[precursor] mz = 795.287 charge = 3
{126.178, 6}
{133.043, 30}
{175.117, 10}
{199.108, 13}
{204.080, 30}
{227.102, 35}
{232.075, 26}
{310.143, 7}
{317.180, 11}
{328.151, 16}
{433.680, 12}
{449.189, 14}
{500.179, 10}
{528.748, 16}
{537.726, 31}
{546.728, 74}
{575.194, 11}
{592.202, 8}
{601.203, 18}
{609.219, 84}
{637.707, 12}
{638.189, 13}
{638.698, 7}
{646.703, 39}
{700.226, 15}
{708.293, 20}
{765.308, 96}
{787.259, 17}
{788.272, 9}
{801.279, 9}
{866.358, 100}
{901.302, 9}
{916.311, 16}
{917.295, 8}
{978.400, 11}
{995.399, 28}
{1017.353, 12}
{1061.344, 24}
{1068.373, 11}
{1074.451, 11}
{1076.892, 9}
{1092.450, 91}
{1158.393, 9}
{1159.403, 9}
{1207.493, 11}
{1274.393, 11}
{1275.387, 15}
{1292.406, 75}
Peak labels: 175.12 y1; 449.19 y3; 609.22 y4; 708.29 y5; 765.31 y6; 866.36 y7; 433.68 y7^2; 995.40 y8; 1092.45 y9; 546.73 y9^2; 1207.49 y10; 1076.89 y18^2; 232.08 b2; 700.23 b6; 787.26 b7; 916.31 b8; 1017.35 b9; 1292.41 b11; 646.70 b11^2; 592.20 y4-NH3; 1074.45 y9-H2O; 537.73 y9-H2O^2; 1068.37 y18-NH3^2; 500.18 b9-H2O^2; 1274.39 b11-H2O; 1275.39 b11-NH3; 637.71 b11-H2O^2; 638.19 b11-NH3^2; 801.28 b14-H2O^2; 133.04 a1; 204.08 a2; 199.11 int(PE-CO); 227.10 int(PE); 328.15 int(PET)
Match: C(cam)AC(cam)NGHSETC(cam)DPETGVC(cam)NC(cam)R
Probability: 99%
Could also be: none
PTMs: carbamidomethylation on C1, carbamidomethylation on C3, carbamidomethylation on C10, carbamidomethylation on C17 and carbamidomethylation on C19
Monoisotopic mass: 2382.8504 Da
Source protein: Laminin subunit gamma-1 (LAMC1, P11047)
Residues: 724-743
Termini: one end was not made by the enzyme
Residues whose order the peaks leave open: C1-A2, C3-H6, N18-C19

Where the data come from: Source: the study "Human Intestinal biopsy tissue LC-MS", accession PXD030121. Sample: Homo sapiens. Digestion protease: trypsin. For these measurements the instrument was Orbitrap Exploris 480 and fragmentation was done by HCD.